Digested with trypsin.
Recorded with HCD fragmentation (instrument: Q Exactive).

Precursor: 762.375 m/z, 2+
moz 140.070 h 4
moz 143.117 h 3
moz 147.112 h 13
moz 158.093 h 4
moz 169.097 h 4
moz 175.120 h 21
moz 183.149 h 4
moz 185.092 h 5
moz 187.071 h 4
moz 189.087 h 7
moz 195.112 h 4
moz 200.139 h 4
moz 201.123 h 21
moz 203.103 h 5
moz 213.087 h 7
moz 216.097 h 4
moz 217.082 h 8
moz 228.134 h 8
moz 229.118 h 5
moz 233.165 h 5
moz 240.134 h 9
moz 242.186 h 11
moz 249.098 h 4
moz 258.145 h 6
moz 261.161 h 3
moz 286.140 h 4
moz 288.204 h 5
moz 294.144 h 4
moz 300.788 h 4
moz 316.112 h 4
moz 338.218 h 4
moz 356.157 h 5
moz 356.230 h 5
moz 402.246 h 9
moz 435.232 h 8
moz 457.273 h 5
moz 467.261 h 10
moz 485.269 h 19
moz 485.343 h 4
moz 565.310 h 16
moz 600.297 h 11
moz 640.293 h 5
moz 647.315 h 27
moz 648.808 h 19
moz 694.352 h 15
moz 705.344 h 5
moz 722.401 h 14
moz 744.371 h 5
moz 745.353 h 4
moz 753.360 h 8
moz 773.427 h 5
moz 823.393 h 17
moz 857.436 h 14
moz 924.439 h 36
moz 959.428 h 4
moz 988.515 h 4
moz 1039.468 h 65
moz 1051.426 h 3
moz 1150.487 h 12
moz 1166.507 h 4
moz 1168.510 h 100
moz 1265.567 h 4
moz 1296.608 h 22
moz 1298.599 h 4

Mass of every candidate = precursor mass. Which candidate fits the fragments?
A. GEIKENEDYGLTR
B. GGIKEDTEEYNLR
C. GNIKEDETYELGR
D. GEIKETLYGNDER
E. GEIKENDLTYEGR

(B)
Compare the matched b and y ions: 2 for A, 17 for B, 1 for C, 2 for D and 2 for E.

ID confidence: 99%
Marked peaks: 158.09 is y1-NH3; 175.12 is y1; 189.09 is internal DT-CO; 200.14 is a3; 217.08 is internal DT; 228.13 is b3; 240.13 is internal KE-H2O; 242.19 is internal IK; 258.15 is internal KE; 288.20 is y2; 338.22 is b4-H2O; 356.23 is b4; 402.25 is y3; 457.27 is a5; 467.26 is b5-H2O; 485.27 is b5; 565.31 is y4; 600.30 is b6; 640.29 is y10-NH3++; 648.81 is y10++; 694.35 is y5; 705.34 is y11++; 753.36 is precursor-H2O++; 823.39 is y6; 924.44 is y7; 959.43 is b9; 1039.47 is y8; 1150.49 is y9-H2O; 1168.51 is y9; 1296.61 is y10